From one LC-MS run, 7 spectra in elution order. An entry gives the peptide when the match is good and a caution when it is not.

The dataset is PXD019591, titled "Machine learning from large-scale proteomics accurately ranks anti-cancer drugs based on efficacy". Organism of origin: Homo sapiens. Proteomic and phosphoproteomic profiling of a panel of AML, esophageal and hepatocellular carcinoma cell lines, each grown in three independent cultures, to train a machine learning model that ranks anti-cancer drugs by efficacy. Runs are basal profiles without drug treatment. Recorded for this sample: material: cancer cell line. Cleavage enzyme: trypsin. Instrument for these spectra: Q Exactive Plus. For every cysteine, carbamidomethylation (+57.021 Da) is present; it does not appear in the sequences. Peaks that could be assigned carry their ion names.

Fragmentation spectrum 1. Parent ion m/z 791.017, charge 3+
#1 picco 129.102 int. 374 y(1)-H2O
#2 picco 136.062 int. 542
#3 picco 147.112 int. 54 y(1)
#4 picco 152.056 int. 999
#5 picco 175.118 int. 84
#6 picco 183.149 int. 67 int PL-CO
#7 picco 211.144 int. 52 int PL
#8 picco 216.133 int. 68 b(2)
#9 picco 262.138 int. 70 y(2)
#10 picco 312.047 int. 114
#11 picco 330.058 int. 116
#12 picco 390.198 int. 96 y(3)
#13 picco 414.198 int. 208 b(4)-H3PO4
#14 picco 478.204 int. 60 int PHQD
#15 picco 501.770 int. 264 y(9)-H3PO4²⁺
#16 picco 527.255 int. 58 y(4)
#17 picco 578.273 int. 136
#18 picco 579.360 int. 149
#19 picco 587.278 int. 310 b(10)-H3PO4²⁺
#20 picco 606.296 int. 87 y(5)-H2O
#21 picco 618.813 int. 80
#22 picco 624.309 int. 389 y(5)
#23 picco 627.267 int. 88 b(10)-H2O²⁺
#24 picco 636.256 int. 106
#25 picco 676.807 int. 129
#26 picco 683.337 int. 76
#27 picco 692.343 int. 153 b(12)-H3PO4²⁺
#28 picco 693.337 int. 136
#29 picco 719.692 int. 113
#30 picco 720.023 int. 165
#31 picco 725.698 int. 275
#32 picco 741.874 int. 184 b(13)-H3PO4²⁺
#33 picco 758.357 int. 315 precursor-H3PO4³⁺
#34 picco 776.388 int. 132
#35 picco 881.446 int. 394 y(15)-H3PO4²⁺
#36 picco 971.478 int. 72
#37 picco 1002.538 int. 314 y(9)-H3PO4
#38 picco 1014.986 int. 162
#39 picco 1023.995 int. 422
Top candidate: KSES(ph)PFRETEPLVS(ph)PHQDK 95%
Mods: phosphorylation on S4 and phosphorylation on S14 | Molecular formula: C96H153N27O39P2 | Matched intensity: 47% | Bond coverage: 6 of 18 | From protein: Histone-lysine N-methyltransferase SETD2 (SETD2, Q9BYW2) | Precursor neutral mass: 2370.029 Da | Residues the ladder does not order: K1-S2, E3-S14

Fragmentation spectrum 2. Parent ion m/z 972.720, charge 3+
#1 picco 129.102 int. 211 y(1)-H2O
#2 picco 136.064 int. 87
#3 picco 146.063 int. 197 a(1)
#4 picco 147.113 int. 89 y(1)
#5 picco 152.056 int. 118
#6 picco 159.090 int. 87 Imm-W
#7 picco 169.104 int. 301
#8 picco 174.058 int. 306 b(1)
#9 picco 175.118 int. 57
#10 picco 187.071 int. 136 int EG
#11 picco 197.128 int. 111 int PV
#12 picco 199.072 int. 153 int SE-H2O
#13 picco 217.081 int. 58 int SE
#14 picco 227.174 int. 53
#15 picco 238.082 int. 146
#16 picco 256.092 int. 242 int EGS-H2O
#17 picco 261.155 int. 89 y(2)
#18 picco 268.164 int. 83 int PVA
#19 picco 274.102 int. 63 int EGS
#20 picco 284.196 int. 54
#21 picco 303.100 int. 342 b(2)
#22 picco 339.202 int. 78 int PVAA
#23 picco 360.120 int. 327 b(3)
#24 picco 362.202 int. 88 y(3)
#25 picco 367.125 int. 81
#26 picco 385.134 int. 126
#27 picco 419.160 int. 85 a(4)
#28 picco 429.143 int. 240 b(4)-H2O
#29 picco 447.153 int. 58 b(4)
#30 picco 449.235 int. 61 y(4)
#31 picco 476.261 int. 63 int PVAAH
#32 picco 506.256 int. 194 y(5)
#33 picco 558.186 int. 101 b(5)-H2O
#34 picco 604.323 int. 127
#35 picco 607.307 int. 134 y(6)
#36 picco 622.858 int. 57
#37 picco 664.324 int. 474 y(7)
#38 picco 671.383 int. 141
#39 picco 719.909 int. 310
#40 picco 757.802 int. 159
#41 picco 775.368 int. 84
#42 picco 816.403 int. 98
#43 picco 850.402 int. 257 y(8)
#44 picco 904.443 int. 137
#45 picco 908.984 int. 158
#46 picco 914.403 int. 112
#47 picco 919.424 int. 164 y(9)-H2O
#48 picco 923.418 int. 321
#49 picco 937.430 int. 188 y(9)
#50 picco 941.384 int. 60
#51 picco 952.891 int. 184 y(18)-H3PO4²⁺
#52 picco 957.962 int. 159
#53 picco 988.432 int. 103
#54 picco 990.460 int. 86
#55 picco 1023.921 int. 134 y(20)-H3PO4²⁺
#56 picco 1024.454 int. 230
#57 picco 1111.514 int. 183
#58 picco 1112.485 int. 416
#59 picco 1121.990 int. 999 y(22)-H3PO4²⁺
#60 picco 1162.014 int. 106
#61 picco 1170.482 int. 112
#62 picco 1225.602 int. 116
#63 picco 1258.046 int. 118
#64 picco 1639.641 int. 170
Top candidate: (ac)-MEGSEPVAAHQGEEAS(ph)CSSWGTGSTNK 90%
Mods: acetylation on the N-terminus and phosphorylation on S16 | Molecular formula: C114H175N34O50PS2 | Matched intensity: 57% | Bond coverage: 13 of 26 | From protein: Ubiquitin-like modifier-activating enzyme 6 (UBA6, A0AVT1) | Precursor neutral mass: 2915.138 Da | Residues the ladder does not order: E5-S18

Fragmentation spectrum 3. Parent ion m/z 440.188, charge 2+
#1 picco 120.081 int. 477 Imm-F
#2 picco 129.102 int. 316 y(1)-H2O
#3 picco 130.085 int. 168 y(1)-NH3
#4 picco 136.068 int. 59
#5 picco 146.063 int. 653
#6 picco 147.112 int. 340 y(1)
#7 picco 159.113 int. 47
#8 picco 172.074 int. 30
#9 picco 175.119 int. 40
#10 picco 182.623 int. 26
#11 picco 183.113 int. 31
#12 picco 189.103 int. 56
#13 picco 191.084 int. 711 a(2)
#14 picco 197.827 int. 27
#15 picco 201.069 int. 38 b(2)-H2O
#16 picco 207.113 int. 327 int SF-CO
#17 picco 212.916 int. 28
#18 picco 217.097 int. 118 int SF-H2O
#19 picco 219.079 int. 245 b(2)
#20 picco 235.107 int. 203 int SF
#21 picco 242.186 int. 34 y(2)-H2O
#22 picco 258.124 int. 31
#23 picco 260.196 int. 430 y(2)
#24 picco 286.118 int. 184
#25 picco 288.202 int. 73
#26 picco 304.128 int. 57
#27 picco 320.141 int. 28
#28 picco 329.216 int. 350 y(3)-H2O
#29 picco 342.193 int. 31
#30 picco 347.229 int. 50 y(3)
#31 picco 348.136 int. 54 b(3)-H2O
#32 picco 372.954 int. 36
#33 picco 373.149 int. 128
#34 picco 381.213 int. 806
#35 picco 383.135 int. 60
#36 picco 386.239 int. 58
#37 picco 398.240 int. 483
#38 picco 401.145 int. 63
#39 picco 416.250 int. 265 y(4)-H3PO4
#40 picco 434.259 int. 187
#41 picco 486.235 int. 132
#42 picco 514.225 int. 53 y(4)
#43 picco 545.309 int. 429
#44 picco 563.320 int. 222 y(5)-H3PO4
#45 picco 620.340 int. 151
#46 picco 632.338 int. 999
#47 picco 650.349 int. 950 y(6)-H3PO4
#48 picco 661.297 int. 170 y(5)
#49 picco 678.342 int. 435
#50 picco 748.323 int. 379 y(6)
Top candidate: MSFS(ph)SLK 80%; alternatively MSFSS(ph)LK 15%
Positional isomers that this scan does not fully resolve.
From protein: Merlin (NF2, P35240) | Precursor neutral mass: 878.361 Da

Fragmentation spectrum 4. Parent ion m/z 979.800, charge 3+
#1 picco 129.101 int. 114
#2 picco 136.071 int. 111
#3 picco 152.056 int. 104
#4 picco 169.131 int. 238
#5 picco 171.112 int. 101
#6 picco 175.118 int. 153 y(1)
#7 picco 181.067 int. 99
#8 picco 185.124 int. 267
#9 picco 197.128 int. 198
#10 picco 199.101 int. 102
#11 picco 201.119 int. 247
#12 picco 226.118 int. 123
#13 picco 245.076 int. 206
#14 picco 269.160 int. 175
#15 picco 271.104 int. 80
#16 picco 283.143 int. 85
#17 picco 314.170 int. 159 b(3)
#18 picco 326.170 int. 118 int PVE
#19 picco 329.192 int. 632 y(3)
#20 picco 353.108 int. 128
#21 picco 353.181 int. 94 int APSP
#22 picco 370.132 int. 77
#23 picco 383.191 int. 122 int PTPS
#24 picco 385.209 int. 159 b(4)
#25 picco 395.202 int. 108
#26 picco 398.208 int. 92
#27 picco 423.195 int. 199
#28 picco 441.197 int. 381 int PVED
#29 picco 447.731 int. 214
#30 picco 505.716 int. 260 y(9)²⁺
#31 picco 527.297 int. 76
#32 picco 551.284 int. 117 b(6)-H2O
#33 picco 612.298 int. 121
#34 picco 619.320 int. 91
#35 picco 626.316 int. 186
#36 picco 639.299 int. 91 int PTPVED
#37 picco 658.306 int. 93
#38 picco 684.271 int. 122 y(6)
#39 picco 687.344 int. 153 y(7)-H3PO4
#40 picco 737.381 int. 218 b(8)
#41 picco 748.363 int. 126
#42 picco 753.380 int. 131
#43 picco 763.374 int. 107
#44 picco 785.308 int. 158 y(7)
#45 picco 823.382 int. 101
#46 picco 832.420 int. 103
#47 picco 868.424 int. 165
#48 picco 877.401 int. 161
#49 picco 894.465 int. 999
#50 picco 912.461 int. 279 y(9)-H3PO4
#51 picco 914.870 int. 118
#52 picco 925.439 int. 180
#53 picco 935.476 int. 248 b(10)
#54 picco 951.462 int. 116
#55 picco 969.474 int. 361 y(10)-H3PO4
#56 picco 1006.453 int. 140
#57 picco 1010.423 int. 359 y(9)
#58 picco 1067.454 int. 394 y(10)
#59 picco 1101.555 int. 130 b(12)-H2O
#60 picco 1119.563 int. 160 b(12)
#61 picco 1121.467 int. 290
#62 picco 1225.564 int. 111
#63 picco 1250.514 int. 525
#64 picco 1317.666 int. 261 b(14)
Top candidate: LAEAPSPAPTPSPTPVEDLGPQTSTS(ph)PGR 85%; alternatively none of these 15%
Mods: phosphorylation on S26 | Molecular formula: C123H198N33O48P | Matched intensity: 42% | Bond coverage: 12 of 28 | From protein: Protein scribble homolog (SCRIB, Q14160) | Precursor neutral mass: 2936.378 Da | Residues the ladder does not order: L1-E3, P5-A8, P9-T10, P11-S12, P13-T14, P15-L19, P21-Q22, S24-S26, P27-G28

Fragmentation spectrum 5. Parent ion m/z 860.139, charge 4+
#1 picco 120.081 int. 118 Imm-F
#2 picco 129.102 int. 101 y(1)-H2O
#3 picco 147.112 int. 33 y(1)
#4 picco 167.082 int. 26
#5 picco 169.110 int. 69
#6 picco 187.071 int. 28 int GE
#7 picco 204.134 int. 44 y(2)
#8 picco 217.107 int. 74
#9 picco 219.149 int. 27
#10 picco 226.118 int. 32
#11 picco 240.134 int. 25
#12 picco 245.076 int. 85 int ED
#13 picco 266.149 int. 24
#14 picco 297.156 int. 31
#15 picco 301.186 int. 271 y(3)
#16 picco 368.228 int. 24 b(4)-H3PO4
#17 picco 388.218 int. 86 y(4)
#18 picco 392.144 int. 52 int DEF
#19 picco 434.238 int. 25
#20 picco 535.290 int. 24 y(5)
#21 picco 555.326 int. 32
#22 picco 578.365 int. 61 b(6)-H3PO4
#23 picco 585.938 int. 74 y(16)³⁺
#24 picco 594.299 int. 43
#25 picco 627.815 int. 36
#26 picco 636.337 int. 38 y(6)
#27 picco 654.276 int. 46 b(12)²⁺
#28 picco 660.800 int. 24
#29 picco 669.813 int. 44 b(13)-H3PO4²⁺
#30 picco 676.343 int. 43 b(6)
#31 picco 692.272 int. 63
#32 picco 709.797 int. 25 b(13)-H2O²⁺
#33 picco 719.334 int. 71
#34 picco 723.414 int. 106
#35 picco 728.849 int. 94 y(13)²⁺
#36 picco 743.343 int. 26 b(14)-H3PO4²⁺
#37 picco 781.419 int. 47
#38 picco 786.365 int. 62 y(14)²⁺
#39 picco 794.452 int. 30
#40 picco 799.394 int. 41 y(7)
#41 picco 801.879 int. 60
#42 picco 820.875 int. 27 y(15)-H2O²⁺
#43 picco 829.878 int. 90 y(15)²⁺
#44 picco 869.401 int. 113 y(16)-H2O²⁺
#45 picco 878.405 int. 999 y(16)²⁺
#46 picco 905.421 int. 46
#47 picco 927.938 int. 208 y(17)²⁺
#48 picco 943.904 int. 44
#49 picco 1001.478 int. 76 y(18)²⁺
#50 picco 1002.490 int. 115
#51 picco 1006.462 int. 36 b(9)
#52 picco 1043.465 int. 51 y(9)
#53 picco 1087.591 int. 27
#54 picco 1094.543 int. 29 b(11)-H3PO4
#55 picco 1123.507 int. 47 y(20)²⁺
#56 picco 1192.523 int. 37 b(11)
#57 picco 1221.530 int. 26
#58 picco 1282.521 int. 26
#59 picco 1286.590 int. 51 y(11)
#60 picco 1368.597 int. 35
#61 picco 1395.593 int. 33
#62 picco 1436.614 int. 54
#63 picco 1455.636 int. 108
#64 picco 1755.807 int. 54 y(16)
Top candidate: VKAS(ph)PITNDGEDEFVPSDGLDKDEYTFSPGK 99%
Mods: phosphorylation on S4 | Molecular formula: C147H222N35O58P | Matched intensity: 70% | Bond coverage: 19 of 30 | From protein: DNA topoisomerase 2-beta (TOP2B, Q02880) | Precursor neutral mass: 3436.527 Da | Residues the ladder does not order: V1-I6, T7-D9, G10-E11, G19-L20, D21-K22, D23-E24

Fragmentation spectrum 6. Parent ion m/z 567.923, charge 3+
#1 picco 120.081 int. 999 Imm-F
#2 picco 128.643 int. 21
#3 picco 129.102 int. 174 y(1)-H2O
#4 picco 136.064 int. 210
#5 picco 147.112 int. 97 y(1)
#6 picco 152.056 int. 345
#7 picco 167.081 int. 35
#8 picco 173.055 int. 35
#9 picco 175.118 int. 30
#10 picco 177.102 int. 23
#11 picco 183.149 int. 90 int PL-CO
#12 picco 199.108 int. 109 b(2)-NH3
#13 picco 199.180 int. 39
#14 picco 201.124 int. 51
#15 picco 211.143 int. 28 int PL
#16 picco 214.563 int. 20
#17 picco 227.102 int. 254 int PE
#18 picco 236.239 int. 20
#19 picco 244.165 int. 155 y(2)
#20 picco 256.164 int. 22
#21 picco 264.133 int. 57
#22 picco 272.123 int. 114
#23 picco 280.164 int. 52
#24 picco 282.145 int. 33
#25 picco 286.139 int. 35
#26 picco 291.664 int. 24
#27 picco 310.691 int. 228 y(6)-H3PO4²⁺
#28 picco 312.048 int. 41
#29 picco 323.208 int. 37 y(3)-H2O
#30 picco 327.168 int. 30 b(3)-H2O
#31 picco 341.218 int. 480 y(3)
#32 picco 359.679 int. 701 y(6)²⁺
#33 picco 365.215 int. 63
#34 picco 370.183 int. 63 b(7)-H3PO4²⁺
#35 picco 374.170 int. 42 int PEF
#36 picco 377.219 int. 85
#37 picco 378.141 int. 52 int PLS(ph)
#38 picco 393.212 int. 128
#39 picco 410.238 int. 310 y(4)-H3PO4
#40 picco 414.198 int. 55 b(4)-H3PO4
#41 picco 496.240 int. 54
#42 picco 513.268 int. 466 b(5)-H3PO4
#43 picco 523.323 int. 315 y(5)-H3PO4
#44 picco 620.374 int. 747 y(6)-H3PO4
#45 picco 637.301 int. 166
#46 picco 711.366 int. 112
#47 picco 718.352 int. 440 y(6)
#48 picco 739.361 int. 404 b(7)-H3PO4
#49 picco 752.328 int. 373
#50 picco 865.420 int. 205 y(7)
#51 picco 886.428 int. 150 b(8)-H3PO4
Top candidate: SKES(ph)VPEFPLS(ph)PPK 70%; alternatively S(ph)KESVPEFPLS(ph)PPK 30%
Positional isomers that this scan does not fully resolve.
From protein: Stathmin (STMN1, P16949) | Precursor neutral mass: 1700.747 Da

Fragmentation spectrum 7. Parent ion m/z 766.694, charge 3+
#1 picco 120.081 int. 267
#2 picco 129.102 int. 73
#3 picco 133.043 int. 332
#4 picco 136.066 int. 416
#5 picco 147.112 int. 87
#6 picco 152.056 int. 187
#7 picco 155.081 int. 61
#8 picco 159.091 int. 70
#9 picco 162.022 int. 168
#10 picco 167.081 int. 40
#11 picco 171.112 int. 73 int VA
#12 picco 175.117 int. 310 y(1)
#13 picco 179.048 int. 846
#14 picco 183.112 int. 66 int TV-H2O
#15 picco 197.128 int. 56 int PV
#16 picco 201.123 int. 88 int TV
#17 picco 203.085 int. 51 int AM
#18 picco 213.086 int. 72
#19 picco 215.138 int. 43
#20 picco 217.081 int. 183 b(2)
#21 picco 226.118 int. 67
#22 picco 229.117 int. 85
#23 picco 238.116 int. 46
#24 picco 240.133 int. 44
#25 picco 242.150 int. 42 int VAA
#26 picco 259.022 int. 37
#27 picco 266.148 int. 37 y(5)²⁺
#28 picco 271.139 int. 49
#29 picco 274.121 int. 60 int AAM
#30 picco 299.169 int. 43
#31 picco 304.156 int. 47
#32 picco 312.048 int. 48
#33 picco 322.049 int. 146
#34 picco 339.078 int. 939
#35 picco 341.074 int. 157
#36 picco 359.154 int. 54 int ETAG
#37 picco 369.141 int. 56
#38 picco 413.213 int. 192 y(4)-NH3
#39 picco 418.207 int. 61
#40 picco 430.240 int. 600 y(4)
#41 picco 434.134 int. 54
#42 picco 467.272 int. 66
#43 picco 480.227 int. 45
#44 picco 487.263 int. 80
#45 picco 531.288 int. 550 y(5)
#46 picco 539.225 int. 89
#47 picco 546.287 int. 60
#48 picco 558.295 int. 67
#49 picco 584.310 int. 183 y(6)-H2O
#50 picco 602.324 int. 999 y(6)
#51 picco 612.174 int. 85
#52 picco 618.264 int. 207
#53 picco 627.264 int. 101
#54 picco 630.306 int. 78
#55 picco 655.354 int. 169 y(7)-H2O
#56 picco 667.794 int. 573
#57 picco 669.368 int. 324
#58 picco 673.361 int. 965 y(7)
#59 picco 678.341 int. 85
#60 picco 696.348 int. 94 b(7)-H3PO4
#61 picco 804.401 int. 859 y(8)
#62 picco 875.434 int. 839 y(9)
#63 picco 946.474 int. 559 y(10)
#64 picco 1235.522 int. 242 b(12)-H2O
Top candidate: TDTS(ph)PVLETAGTVAAMAATPSAR 70%; alternatively TDT(ph)SPVLETAGTVAAMAATPSAR 10%; alternatively TDTSPVLET(ph)AGTVAAMAATPSAR 5%
Positional isomers that this scan does not fully resolve.
From protein: Pseudouridylate synthase TRUB1 (TRUB1, Q8WWH5) | Precursor neutral mass: 2297.060 Da